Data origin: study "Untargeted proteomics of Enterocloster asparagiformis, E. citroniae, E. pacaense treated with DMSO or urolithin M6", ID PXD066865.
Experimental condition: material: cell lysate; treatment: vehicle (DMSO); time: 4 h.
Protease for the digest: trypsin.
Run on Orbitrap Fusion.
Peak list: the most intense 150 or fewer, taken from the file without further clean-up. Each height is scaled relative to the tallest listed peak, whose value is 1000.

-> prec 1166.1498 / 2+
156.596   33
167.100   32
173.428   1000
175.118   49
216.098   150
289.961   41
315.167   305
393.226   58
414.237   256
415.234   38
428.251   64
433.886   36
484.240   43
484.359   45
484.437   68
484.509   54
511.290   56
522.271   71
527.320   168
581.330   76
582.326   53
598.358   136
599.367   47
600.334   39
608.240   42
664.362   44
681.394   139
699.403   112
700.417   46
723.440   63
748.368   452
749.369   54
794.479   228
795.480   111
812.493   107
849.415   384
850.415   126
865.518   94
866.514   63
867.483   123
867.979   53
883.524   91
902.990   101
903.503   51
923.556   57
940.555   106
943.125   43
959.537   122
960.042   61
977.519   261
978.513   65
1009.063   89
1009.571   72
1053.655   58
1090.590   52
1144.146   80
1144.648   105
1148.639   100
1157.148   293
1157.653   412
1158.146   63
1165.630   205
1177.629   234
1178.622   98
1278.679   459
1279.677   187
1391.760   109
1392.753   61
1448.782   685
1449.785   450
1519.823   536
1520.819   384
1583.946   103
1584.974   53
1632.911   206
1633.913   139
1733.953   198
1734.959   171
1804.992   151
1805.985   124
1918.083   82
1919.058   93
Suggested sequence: TNVVLATLAGLTSLKTPEEFAR - secure
PTMs: none
Mass error: +0.2 ppm
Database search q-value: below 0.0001
Residues whose order the peaks leave open: T1-N2, P17-E18, F20-A21
Peak labels: y(1) at 175.12, b(2) at 216.10, b(3) at 315.17, y(3) at 393.23, b(4) at 414.24, y(4) at 522.27, b(5) at 527.32, b(6)-NH3 at 581.33, b(6) at 598.36, b(7)-H2O at 681.39, b(7) at 699.40, y(6) at 748.37, y(6) iso1 at 749.37, b(8)-H2O at 794.48, b(8)-H2O iso1 at 795.48, b(8) at 812.49, y(7) at 849.42, y(7) iso1 at 850.42, b(9)-H2O at 865.52, b(9)-H2O iso1 at 866.51, y(16)^2 at 867.48, y(16)^2 iso1 at 867.98, b(9) at 883.52, y(17)^2 at 902.99, b(10) at 940.56, y(18)^2 at 959.54, y(18)^2 iso1 at 960.04, y(8) at 977.52, y(19)^2 at 1009.06, y(19)^2 iso1 at 1009.57, b(11) at 1053.66, y(9) at 1090.59, prec-H2O^2 at 1157.15, prec-H2O^2 iso1 at 1157.65, prec-H2O^2 iso2 at 1158.15, y(10) at 1177.63, y(10) iso1 at 1178.62, y(11) at 1278.68, y(11) iso1 at 1279.68, y(12) at 1391.76, y(12) iso1 at 1392.75, y(13) at 1448.78, y(13) iso1 at 1449.79, y(14) at 1519.82, y(14) iso1 at 1520.82, b(16) at 1583.95, y(15) at 1632.91, y(15) iso1 at 1633.91, y(16) at 1733.95, y(16) iso1 at 1734.96, y(17) at 1804.99, y(17) iso1 at 1805.99, y(18) at 1918.08